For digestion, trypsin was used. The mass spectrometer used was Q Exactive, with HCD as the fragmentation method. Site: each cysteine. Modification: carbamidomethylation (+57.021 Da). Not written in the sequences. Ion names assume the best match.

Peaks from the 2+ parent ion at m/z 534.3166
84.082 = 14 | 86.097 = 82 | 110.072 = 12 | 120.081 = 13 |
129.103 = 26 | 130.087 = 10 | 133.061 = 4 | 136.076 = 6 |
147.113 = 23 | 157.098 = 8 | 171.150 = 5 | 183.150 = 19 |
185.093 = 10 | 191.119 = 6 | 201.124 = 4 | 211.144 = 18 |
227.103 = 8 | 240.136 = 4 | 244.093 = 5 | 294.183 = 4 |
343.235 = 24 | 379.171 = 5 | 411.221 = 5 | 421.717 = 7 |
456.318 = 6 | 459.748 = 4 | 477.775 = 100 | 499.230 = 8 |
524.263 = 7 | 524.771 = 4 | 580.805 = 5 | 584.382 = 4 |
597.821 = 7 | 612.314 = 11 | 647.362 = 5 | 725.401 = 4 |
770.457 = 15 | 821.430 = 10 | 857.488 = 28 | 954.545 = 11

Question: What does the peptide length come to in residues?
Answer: Peptide length = 9 residues.

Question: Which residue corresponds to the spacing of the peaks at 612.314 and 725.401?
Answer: A gap of 113.087 fits leucine or isoleucine (L/I), residue mass 113.084.

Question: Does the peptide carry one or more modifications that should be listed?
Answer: Negative.

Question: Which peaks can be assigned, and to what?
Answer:
- 147.11: y1 +K
- 343.24: y3 +PV
- 456.32: y4 +I
- 584.38: y5 +Q
- 770.46: y6 +W
- 857.49: y7 +S
- 954.55: y8 +P
- 477.78: y8++
- 211.14: b2 +IP
- 612.31: b5 +SWQ
- 725.40: b6 +I
- 129.10: y1-H2O
- 130.09: y1-NH3
- 183.15: a2
- 157.10: internal-PS-CO
- 185.09: internal-PS
- 499.23: internal-PSWQ
- 84.08: immonium K-NH3
- 86.10: immonium L/I

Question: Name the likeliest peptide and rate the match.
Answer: {"IPSWQIPVK": "99%"}

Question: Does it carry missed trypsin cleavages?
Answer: There are none.